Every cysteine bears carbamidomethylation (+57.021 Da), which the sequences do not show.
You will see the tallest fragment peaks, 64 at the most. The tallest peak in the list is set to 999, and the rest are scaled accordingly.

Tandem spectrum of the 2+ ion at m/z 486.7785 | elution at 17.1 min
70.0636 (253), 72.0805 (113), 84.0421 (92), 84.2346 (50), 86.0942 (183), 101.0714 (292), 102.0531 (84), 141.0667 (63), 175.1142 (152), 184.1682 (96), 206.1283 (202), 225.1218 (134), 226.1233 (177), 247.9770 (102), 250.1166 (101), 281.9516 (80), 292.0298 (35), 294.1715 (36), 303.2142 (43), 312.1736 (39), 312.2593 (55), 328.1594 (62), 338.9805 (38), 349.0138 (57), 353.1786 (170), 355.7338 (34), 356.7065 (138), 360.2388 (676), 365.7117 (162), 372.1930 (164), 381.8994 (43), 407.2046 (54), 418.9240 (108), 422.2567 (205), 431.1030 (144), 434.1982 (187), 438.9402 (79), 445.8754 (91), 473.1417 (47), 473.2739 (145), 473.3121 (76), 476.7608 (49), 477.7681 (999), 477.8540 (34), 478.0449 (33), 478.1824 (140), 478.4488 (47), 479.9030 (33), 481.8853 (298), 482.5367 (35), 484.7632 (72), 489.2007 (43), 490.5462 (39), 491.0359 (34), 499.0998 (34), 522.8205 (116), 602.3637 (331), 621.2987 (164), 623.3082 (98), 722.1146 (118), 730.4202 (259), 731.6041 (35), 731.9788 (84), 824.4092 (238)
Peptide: ELQEIGKR - near certain, 99%
PTMs: none
Molecular formula: C41H73N13O14
Monoisotopic mass: 971.5400 Da
Precursor mass error: +2.5 ppm
Share of listed intensity explained: 44%
Taxon: Haloferax mediterranei
Measured neutral mass: 971.542 Da
Ion assignments: parent-H2O^2+ (477.7681), y3 (360.2388), y5 (602.3637), Imm-Q (101.0714), y6 (730.4202), y7^2+ (422.2567), Imm-L/I (86.0942), b3-H2O (353.1786), y6^2+ (365.7117), y6-H2O^2+ (356.7065), b2-H2O (225.1218), a1 (102.0531), y2 (303.2142)

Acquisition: The biological source of the sample is Haloferax mediterranei ATCC 33500. Sample details: strain: R-4 (ATCC 33500); material: membrane fraction (detergent micelles); genotype: wild type; treatment: anaerobic with 50 mM nitrate (denitrifying); time: 6 days anaerobic incubation; medium: 20% salt water with 0.5% yeast extract; extract: Triton X-100 solubilised membrane proteins; method: reversed-phase peptide LC, positive ESI QTOF, Auto MS/MS. The protease here was trypsin. Note that fragmentation was by CID.